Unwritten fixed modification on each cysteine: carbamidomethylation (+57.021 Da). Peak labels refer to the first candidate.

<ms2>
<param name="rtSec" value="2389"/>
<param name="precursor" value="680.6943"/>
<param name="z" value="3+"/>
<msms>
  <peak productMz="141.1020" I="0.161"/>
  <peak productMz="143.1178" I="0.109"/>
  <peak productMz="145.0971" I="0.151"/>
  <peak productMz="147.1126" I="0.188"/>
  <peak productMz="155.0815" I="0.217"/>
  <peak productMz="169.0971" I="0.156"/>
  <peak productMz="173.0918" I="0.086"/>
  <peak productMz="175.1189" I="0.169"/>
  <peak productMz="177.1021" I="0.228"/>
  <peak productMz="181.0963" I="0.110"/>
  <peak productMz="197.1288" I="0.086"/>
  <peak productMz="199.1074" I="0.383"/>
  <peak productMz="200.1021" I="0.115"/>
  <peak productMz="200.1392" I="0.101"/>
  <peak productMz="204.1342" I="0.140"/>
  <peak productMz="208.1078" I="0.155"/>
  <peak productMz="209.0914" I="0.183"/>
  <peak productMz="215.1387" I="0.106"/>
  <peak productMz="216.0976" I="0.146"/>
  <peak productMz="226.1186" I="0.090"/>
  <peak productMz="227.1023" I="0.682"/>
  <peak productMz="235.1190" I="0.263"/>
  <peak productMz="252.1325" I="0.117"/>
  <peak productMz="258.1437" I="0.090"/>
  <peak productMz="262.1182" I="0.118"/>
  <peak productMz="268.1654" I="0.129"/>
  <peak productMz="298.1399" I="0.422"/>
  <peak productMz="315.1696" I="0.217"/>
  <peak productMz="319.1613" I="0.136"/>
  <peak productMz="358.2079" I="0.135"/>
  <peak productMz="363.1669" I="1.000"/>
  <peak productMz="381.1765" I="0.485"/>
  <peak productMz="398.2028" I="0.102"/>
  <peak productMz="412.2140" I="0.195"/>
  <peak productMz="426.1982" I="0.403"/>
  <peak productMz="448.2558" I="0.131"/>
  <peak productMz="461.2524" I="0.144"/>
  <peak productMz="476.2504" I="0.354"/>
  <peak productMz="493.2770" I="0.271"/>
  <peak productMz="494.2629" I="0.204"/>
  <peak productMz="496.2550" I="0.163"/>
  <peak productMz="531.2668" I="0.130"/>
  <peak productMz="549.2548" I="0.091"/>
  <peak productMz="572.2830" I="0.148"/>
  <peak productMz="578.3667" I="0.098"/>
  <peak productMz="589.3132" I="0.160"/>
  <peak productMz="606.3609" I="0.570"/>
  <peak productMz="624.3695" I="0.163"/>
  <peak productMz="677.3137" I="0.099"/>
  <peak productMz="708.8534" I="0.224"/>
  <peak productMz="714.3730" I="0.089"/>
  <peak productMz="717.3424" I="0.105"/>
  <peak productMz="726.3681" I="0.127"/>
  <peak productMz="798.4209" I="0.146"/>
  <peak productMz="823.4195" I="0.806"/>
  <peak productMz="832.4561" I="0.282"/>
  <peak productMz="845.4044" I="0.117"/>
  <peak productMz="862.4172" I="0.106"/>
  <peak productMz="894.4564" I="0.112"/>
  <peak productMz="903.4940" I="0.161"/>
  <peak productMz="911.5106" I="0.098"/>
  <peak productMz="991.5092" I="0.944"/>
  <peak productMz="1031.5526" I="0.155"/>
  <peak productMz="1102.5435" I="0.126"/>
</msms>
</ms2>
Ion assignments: 141.1020: int PA-CO, 145.0971: int AT-CO, 147.1126: y1, 155.0815: int AT-H2O, 169.0971: int PA, 173.0918: int AT, 197.1288: int TL-H2O, 199.1074: int PE-CO, 200.1021: int AQ, 208.1078: b2-H2O, 209.0914: b2-NH3, 215.1387: int TL, 226.1186: b2, 227.1023: int PE, 235.1190: int PH, 258.1437: y2-NH3, 298.1399: int PEA, 381.1765: b4-NH3, 398.2028: b4, 412.2140: y6^2, 426.1982: int PEAQ, 461.2524: y3, 493.2770: b5-H2O, 494.2629: b5-NH3, 496.2550: y8^2, 531.2668: int PAPHQ, 549.2548: int PHQW, 572.2830: y4-NH3, 589.3132: y4, 606.3609: b6-H2O, 624.3695: b6, 677.3137: int PHQWQ, 708.8534: y12^2, 717.3424: int PAPHQW, 726.3681: y5, 823.4195: y6, 832.4561: b8-H2O, 894.4564: y7, 903.4940: b9-H2O, 991.5092: y8, 1031.5526: b10-H2O, 1102.5435: y9-NH3
First choice: QPATLIPEAQPAPHQWQK - 0.99
Mods: none; Precursor mass error: +1.1 ppm; Backbone bonds with an ion: 10 of 17; From protein: Anti-sigma-E factor RseA (rseA, P0AFX7); Location: 70-87; Neutral mass: 2039.061 Da; Order not fixed by the main ion series: Q1-P2, A3-T4, P7-Q10, W16-Q17

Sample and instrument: The origin of the sample is Escherichia coli. Proteins were digested with trypsin. These are HCD spectra acquired on Q Exactive.